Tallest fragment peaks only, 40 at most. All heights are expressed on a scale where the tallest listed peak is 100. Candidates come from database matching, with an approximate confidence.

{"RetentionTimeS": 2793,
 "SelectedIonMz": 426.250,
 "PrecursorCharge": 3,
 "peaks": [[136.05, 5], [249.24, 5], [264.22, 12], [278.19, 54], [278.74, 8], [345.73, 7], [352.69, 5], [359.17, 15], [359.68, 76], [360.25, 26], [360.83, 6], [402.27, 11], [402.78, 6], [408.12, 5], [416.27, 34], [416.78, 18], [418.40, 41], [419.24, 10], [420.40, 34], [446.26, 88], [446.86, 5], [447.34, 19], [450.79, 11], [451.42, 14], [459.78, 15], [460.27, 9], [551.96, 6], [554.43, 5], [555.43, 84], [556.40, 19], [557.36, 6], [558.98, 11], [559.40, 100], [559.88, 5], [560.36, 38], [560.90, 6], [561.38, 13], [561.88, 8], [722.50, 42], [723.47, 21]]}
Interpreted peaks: {"359.17": "y_3 +PSR", "446.26": "y_4 +S", "559.40": "y_5 +L", "722.50": "y_6 +Y", "418.40": "b_1 +[+304.2071]-L", "555.43": "b_2 +H", "278.19": "b_2^2", "359.68": "b_3^2 +Y", "416.27": "b_4^2 +L", "459.78": "b_5^2 +S", "551.96": "b_7^2 +PS", "450.79": "b_5-H2O^2", "420.40": "precursor-H2O^3", "136.05": "Imm-Y", "419.24": "b_1 isotope", "556.40": "b_2 isotope", "723.47": "y_6 isotope"}
Best candidate: [+304.2071]-LHYLSPSR (0.99)
Modifications: a TMTpro tag on the N-terminus
Formula: C52[13C]7H94N14[15N]2O15
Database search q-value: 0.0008
Measured neutral mass: 1275.728 Da
Order not shown by the fragments: P6-S7

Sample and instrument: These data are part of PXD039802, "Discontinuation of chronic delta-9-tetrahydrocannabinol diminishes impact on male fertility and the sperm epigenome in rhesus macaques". Taxonomy: Macaca mulatta. Sample conditions: run type: fraction series; material: seminal fluid; mixed conditions: pre-THC, moderate THC, heavy THC and post-discontinuation samples plus pooled reference. Enzyme: trypsin. The spectra were recorded on Orbitrap Fusion. Fragments were measured at unit resolution, so match them within 0.5 m/z.